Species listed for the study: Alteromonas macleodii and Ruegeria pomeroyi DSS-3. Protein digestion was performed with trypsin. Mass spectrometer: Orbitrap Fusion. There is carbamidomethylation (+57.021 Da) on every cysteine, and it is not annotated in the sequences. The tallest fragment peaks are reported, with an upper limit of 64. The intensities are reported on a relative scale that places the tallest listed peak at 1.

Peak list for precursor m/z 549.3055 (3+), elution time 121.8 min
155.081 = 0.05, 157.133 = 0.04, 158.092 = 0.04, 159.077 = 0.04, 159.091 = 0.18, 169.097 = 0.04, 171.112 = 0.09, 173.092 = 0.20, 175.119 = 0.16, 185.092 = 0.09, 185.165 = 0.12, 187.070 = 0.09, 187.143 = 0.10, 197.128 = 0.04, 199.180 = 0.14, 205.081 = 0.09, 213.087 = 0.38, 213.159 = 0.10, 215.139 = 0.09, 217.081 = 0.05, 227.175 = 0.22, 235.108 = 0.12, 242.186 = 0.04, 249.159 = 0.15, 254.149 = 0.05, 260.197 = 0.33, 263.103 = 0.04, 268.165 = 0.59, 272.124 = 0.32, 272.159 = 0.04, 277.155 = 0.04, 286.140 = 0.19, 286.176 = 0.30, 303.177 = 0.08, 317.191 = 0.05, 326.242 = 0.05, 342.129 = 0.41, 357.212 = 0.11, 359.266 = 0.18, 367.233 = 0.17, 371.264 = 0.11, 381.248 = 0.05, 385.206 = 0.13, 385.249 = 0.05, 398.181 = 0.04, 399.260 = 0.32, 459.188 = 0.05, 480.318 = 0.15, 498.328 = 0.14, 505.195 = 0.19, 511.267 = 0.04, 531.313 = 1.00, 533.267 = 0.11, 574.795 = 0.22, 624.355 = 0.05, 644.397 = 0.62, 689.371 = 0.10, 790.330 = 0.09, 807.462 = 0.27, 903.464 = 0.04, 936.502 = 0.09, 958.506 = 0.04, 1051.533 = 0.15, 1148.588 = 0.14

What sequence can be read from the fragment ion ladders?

The precursor is at m/z 549.3055, its charge is 3+, and its neutral mass is 1644.895 Da.

The y-ion series, read from the C-terminus, with a start of 19.018 (water plus a proton):
y2 260.197: +241.179 = a gap consistent with K + L/I
y3 359.266: +99.069 = V
y5 531.313: +172.047 = a gap consistent with D + G
y6 644.397: +113.084 = L/I
y7 807.462: +163.065 = Y
y8 936.502: +129.040 = E
y9 1051.533: +115.031 = D
y10 1148.588: +97.055 = P
Step from the last y ion to MH+: 497.31 = a gap, not read here

b series, reading in from the N-terminus, initial value a proton (1.007):
b2 173.092: +172.085 = a gap consistent with A + T
b3 286.176: +113.084 = L/I
b4 399.260: +113.084 = L/I
b5 498.328: +99.068 = V

These steps get as far as (172.085 Da)LLVPDEYL(172.047 Da)V(241.179 Da), leaving the gaps open. Any L could be I.

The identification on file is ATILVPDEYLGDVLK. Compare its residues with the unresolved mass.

172.085 Da is AT, whose residues add up to 172.085.
172.047 Da is GD, whose residues add up to 172.048.
241.179 Da is LK, whose residues add up to 241.179.
Calculated mass 1644.897 Da; observed 1644.895 Da.

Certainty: 0.99
Assignments: b(2)-H2O 155.08, internal LG 171.11, b(2) 173.09, internal PD-CO 185.09, internal LV-CO 185.17, internal TI-CO 187.14, internal VP 197.13, internal IL-CO 199.18, internal PD 213.09, internal LV 213.16, internal TI 215.14, internal IL 227.18, y(2)-H2O 242.19, internal YL-CO 249.16, y(2) 260.20, b(3)-H2O 268.17, internal GDV 272.12, internal YL 277.16, internal LGD 286.14, b(3) 286.18, internal ILV 326.24, internal PDE 342.13, y(3) 359.27, a(4) 371.26, b(4)-H2O 381.25, internal LGDV 385.21, b(4) 399.26, b(5)-H2O 480.32, b(5) 498.33, internal PDEY 505.20, y(5) 531.31, y(10)^2 574.80, y(6) 644.40, y(7) 807.46, y(8) 936.50, y(9) 1051.53, y(10) 1148.59